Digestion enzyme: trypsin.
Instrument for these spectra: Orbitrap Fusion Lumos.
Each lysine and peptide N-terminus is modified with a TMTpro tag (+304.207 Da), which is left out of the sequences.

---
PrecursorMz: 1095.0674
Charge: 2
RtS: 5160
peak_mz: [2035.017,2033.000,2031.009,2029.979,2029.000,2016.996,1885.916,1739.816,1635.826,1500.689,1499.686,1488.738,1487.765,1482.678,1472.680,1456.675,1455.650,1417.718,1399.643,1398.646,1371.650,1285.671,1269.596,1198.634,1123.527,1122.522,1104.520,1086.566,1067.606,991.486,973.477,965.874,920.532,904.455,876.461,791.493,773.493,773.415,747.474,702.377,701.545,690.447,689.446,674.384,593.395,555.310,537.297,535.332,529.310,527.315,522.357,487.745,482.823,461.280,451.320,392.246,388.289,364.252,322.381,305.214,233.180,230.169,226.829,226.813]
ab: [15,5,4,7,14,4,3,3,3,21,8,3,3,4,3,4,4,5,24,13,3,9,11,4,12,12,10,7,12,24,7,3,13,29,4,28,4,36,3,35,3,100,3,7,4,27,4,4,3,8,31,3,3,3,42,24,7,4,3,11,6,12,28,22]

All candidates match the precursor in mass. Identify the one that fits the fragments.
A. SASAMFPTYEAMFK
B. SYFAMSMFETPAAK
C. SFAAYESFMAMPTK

Option B: SYFAMSMFETPAAK. Match counts for b and y ions: 2 for A, 20 for B and 3 for C.

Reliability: very high
What each peak is:
m/z 305.214: whole tag
m/z 364.252: a1
m/z 392.246: b1
m/z 451.320: y1
m/z 522.357: y2
m/z 527.315: a2
m/z 537.297: b2-H2O
m/z 555.310: b2
m/z 593.395: y3
m/z 674.384: a3
m/z 690.447: y4
m/z 702.377: b3
m/z 773.415: b4
m/z 791.493: y5
m/z 876.461: a5
m/z 904.455: b5
m/z 920.532: y6
m/z 973.477: b6-H2O
m/z 991.486: b6
m/z 1067.606: y7
m/z 1104.520: b7-H2O
m/z 1122.522: b7
m/z 1123.527: b7 isotope
m/z 1198.634: y8
m/z 1269.596: b8
m/z 1285.671: y9
m/z 1398.646: b9
m/z 1487.765: y11
m/z 1499.686: b10